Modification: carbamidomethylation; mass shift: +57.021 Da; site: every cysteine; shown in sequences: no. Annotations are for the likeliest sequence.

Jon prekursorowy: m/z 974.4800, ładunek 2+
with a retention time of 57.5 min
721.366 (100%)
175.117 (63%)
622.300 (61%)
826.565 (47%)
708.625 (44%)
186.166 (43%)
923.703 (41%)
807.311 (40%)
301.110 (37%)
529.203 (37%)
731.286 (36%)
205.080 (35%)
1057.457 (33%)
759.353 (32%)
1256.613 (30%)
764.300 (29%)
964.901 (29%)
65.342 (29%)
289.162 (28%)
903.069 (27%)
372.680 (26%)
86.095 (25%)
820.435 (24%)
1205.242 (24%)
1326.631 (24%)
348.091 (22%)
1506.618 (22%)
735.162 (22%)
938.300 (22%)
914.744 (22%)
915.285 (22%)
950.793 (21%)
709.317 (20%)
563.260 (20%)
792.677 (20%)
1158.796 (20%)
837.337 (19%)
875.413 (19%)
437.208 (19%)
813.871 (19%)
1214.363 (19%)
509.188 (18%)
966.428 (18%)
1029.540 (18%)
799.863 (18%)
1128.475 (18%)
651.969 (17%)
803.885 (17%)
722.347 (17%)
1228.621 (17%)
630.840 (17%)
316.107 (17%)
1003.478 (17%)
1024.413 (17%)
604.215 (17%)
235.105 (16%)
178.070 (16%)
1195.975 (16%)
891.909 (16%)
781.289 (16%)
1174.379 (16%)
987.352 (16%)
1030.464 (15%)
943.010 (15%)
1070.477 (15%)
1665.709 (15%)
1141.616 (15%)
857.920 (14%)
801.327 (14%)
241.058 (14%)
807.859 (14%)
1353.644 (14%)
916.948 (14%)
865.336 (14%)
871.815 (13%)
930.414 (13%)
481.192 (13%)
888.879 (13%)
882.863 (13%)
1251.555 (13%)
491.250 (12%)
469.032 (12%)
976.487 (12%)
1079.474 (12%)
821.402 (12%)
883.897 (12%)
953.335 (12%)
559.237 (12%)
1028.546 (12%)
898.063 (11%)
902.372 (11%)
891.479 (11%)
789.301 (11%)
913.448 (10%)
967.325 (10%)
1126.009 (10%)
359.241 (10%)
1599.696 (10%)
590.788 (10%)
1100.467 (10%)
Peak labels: 175.12 is y1, 491.25 is y5, 622.30 is y6, 721.37 is y7, 820.44 is y8, 891.48 is y9, 1028.55 is y10, 1141.62 is y11, 235.11 is b2, 807.31 is b7, 1057.46 is b9, 1128.48 is b10, 1326.63 is b12, 1353.64 is y13-NH3, 789.30 is b7-H2O, 902.37 is b8-H2O, 799.86 is b15-NH3²⁺, 86.10 is Imm-L/I
Peptide call: AYVEDNDIHAVVMGTTGR
Match probability: 90%
Mods: none; Calculated mass: 1946.9156 Da; Precursor mass error: +15.3 ppm; Explained intensity: 24%; Bonds covered: 9 of 17; Protein: Stress response protein (usp, I3RBA8); Protein's organism: Haloferax mediterranei; Measured neutral mass: 1946.945 Da; Stretches of unproven order: A1-Y2, V3-D7, G14-G17

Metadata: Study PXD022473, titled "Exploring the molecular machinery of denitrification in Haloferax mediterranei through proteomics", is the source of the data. The sample under study is from Haloferax mediterranei ATCC 33500. Sample details: strain: R-4 (ATCC 33500); material: membrane fraction (detergent micelles); genotype: wild type; treatment: anaerobic with 50 mM nitrate (denitrifying); time: 6 days anaerobic incubation; medium: 20% salt water with 0.5% yeast extract; extract: Triton X-100 solubilised membrane proteins; method: reversed-phase peptide LC, positive ESI QTOF, Auto MS/MS. The digesting enzyme was trypsin. Precursor fragmentation: CID.